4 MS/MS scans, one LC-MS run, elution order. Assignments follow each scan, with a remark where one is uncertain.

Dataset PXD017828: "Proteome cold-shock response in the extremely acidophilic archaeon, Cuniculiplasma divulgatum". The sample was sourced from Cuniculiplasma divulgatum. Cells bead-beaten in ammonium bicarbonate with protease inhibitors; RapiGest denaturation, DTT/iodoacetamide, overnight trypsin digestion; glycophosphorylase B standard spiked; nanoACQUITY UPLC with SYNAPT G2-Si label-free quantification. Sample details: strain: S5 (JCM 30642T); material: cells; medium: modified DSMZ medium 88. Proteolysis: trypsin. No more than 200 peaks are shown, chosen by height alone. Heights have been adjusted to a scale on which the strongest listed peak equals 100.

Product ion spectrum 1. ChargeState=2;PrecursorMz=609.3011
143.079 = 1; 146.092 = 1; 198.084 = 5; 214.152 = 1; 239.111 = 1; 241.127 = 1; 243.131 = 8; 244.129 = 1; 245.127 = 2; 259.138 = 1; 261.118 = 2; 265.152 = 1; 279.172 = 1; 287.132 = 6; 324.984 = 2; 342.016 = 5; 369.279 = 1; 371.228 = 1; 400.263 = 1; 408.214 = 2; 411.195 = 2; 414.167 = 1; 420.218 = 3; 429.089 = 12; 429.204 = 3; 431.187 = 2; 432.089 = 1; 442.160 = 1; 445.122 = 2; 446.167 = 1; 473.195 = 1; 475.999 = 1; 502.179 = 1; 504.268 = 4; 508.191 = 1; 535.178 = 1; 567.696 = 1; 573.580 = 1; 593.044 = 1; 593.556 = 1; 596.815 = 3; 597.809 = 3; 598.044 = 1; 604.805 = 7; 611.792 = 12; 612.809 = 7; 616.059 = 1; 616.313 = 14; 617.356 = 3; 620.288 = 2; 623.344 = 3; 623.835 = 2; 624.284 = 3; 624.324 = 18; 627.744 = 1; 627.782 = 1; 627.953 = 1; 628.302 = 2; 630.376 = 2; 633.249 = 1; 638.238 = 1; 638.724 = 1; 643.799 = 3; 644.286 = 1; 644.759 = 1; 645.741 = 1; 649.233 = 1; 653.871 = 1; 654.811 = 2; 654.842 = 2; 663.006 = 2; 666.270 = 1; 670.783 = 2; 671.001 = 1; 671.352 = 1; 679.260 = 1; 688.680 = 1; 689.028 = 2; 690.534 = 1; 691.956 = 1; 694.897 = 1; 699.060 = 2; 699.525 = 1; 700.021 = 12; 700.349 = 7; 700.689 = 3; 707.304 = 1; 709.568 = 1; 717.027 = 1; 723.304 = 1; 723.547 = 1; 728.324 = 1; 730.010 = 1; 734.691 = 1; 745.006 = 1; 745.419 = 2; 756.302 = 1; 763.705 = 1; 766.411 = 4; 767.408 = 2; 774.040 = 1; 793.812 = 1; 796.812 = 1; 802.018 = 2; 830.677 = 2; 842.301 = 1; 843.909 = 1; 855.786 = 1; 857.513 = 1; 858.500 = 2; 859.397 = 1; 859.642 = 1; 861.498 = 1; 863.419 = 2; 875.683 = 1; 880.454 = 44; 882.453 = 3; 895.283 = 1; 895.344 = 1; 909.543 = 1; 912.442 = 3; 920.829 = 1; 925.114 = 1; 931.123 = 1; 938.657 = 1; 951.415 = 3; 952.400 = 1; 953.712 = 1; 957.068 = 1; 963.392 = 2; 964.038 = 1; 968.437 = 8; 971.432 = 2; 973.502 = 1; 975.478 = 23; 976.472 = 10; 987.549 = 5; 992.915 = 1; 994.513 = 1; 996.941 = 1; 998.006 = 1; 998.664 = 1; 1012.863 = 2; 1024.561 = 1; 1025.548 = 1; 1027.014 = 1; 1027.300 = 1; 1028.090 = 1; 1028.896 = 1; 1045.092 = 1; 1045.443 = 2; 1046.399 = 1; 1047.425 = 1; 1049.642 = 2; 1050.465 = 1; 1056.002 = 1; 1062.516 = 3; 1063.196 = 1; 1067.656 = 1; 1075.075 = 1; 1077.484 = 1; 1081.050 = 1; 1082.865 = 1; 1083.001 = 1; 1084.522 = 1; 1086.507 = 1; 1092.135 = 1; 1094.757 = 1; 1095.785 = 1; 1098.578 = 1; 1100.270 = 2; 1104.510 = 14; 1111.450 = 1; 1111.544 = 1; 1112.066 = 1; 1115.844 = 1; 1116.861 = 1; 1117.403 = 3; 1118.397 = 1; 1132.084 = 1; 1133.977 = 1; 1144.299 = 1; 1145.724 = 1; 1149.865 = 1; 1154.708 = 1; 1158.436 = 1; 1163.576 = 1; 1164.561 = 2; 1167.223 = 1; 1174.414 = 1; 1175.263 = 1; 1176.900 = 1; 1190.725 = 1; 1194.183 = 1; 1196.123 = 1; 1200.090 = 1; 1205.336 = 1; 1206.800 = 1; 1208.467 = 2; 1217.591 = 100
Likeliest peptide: IEDDQIDELK
Reliability: possible, 60%
Fragment assignments: 243.131 is b(2) | 371.228 is y(3)-18 | 473.195 is b(4) | 504.268 is y(4) | 617.356 is y(5) | 745.419 is y(6) | 975.478 is y(8) | 1086.507 is y(9)-18 | 1104.510 is y(9)

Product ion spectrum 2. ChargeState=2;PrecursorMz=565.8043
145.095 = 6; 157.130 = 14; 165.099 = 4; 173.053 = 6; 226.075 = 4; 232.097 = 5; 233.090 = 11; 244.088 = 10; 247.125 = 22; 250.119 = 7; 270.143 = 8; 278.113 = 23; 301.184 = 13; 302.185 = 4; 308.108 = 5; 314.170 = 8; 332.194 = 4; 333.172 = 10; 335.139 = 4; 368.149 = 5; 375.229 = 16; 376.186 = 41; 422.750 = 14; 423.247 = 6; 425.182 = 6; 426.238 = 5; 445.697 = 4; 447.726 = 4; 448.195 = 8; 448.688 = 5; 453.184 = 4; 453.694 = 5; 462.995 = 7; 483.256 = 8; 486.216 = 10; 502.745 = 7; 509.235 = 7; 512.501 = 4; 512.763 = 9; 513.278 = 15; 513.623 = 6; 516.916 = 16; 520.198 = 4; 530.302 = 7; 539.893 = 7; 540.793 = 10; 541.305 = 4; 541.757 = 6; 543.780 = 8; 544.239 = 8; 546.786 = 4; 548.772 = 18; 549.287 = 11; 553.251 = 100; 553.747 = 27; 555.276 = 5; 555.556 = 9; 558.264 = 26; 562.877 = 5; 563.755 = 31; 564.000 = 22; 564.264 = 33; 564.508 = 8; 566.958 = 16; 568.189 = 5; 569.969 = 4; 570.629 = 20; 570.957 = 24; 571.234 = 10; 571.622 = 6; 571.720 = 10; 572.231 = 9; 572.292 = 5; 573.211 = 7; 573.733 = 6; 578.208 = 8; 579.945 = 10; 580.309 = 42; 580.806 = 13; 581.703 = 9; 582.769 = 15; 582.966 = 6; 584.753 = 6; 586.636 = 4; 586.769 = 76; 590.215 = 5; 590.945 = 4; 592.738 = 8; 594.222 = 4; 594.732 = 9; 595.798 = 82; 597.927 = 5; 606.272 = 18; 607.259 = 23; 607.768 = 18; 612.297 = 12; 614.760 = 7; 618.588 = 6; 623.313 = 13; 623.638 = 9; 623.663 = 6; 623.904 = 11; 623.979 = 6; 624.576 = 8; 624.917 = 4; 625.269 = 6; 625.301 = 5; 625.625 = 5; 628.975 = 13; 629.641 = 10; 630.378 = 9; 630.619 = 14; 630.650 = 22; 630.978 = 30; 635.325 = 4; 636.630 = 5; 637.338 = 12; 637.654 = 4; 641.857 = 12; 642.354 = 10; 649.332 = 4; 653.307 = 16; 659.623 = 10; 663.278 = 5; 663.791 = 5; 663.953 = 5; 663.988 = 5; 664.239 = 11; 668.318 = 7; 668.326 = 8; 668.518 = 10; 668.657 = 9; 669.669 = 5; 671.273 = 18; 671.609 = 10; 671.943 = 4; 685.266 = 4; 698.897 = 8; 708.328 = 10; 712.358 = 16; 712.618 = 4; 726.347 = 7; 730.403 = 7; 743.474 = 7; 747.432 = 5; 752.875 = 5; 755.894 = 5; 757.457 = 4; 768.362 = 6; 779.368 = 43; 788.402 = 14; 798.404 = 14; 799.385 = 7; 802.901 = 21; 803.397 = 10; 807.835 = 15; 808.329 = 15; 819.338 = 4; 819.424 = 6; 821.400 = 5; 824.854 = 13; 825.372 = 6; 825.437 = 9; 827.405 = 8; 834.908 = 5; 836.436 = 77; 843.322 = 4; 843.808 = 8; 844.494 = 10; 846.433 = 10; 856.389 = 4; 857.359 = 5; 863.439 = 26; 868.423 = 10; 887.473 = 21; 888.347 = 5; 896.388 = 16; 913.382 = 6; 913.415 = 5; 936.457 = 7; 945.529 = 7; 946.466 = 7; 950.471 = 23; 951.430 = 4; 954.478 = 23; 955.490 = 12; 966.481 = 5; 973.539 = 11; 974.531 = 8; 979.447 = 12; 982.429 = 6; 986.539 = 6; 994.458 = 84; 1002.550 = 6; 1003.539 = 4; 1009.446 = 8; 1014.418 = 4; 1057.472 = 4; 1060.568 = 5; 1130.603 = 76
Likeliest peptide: unidentified

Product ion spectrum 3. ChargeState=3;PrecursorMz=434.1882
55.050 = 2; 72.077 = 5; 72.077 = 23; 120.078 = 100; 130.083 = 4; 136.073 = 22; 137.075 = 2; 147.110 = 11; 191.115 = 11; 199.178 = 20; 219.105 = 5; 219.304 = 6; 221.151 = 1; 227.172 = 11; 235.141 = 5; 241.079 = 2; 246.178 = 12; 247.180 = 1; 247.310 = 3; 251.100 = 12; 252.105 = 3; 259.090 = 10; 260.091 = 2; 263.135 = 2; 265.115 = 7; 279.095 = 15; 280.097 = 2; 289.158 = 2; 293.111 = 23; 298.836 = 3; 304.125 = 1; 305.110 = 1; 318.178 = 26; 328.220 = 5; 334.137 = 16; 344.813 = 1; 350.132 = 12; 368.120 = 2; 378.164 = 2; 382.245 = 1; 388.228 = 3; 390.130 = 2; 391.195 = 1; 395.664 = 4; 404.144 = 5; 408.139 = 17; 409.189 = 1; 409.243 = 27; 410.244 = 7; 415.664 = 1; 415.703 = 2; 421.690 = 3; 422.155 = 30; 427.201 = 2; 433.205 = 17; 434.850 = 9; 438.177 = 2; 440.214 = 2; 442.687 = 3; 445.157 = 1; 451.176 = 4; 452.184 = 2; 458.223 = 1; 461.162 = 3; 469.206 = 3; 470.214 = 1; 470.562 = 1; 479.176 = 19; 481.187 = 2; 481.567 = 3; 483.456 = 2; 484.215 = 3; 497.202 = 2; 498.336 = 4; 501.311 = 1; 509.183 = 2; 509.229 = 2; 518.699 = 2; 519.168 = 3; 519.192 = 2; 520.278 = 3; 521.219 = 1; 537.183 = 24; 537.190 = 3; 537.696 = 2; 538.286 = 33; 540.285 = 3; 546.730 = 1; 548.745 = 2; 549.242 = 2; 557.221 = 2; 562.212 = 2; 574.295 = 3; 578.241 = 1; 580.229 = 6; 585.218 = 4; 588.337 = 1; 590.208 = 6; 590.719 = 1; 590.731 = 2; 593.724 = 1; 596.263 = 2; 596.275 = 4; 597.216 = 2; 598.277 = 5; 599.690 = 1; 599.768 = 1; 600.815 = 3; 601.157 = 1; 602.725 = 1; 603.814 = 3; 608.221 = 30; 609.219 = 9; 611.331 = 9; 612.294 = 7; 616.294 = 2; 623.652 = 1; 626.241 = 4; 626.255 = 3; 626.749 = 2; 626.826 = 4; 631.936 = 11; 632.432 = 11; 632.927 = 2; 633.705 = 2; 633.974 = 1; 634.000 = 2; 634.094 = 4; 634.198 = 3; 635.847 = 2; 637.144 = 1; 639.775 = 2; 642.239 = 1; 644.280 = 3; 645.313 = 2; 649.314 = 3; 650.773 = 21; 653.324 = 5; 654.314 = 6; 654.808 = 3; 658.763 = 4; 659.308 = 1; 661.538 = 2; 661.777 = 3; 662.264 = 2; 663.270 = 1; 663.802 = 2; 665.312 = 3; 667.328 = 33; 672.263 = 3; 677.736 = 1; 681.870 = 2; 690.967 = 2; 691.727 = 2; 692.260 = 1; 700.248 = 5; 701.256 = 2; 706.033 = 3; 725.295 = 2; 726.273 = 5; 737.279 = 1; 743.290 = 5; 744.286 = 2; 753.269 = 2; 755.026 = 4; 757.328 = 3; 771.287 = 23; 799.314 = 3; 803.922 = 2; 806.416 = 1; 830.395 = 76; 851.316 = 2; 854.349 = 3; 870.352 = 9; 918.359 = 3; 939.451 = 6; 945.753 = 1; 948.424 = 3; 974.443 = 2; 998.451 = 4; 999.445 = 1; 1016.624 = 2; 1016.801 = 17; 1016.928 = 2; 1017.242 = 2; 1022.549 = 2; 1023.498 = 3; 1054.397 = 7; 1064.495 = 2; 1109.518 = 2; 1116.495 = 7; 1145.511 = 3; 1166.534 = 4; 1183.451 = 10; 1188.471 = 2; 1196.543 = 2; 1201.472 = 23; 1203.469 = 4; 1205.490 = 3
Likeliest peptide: no reliable match

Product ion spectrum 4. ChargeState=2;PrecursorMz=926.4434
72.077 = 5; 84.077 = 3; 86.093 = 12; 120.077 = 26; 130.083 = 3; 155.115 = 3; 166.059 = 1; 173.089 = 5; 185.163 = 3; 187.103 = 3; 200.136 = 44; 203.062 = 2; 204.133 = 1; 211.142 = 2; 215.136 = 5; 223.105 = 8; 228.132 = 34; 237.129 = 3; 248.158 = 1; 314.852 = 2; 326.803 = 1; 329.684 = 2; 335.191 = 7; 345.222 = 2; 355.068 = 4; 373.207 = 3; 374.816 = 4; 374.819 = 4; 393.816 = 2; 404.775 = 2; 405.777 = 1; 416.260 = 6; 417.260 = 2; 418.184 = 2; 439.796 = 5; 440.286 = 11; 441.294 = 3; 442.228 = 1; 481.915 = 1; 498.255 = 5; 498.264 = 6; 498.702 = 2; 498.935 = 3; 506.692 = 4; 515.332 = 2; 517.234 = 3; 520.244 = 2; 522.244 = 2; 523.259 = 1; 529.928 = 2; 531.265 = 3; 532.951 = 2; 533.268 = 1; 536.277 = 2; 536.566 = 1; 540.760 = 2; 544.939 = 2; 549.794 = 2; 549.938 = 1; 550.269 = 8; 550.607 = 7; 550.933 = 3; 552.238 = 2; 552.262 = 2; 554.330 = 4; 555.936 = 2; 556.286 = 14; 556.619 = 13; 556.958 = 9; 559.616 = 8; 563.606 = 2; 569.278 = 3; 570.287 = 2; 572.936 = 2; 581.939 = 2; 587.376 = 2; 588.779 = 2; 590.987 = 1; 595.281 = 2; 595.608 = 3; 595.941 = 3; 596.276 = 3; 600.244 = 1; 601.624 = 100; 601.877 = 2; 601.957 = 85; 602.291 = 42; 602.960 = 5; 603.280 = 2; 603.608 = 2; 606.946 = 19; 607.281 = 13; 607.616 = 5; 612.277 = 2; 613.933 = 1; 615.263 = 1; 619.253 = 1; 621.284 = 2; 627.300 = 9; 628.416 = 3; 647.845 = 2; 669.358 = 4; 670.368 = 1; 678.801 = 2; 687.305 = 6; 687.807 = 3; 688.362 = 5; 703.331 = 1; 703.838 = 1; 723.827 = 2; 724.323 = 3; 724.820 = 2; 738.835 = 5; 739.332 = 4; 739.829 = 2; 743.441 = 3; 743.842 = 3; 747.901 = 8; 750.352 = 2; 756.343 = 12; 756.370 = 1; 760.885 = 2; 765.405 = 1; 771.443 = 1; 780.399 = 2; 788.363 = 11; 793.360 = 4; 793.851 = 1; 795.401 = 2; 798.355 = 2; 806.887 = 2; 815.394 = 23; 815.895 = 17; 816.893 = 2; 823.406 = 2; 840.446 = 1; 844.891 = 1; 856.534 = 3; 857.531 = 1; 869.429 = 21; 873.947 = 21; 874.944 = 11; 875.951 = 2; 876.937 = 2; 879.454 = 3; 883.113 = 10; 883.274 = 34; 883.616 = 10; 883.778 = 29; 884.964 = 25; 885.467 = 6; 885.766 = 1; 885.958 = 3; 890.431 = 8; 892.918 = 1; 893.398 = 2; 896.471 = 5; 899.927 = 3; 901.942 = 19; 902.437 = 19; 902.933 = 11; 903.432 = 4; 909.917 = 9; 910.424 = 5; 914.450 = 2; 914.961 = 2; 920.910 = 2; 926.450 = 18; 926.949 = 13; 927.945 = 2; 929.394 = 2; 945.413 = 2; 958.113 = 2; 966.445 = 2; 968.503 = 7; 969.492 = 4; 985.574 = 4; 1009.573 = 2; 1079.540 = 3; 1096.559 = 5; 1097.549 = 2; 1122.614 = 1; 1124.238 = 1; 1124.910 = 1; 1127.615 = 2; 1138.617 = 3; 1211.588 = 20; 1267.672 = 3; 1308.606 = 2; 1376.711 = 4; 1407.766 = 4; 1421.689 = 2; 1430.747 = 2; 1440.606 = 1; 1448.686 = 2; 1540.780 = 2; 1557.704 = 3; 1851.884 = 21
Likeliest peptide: no peptide assigned